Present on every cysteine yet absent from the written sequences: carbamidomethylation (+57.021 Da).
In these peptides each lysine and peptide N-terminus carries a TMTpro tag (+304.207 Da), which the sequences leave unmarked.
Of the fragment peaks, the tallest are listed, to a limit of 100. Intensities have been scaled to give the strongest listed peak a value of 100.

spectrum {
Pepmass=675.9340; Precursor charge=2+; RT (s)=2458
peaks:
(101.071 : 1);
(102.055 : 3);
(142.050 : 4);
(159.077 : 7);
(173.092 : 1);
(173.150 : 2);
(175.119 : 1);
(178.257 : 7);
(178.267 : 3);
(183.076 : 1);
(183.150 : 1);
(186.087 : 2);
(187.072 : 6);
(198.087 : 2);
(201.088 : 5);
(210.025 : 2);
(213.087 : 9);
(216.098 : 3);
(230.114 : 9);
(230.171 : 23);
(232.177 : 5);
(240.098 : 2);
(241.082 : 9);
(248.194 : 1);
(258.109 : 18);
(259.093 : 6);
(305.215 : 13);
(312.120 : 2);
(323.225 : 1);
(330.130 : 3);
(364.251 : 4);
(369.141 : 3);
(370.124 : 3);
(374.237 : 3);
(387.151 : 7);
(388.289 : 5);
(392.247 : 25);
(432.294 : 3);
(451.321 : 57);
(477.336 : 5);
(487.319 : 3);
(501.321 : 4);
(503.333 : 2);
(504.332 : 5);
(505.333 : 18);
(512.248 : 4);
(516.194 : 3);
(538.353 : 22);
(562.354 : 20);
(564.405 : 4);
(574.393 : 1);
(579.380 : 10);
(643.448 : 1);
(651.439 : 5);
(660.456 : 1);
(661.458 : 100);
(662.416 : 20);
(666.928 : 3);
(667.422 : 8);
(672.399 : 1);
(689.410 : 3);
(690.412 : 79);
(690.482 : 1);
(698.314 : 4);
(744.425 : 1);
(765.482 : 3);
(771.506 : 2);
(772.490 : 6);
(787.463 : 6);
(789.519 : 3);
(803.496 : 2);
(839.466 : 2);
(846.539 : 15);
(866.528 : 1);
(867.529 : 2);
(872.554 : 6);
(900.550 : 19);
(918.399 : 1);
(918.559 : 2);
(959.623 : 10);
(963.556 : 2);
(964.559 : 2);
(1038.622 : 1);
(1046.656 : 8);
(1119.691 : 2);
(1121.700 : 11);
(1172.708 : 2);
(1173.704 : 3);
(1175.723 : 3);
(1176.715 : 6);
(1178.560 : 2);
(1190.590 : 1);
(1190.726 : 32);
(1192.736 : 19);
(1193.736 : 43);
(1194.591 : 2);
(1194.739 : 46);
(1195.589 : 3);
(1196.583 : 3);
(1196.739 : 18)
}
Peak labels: immonium Q at 101.071, internal GQ at 186.087, tag ion at 305.215, a1 at 364.251, b1 at 392.247, y1 at 451.321, a2 at 477.336, b2-H2O at 487.319, b2 at 505.333, b3 at 562.354, y2 at 564.405, y3-H2O at 643.448, y3 at 661.458, a4 at 662.416, p-H2O++ at 666.928, p-NH3++ at 667.422, b4-H2O at 672.399, b4 at 690.412, y4-H2O at 771.506, y4-NH3 at 772.490, b5 at 787.463, y4 at 789.519, y5 at 846.539, a6 at 872.554, b6 at 900.550, y6 at 959.623
Assignment: SLGQPIK, firm, 99%
Formula: C49[13C]14H109N11[15N]4O16; Error: +0.5 ppm; Matched intensity: 49%; Backbone bonds with an ion: 6 of 6; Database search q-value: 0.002; Neutral mass: 1349.853 Da; Order not fixed by the main ion series: none

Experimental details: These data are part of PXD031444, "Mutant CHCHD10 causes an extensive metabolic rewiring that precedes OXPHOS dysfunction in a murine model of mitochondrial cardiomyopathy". The sample was obtained from Mus musculus. Conditions of this sample: material: heart. Cleaved with trypsin. Fragmentation: HCD; instrument: Orbitrap Fusion Lumos.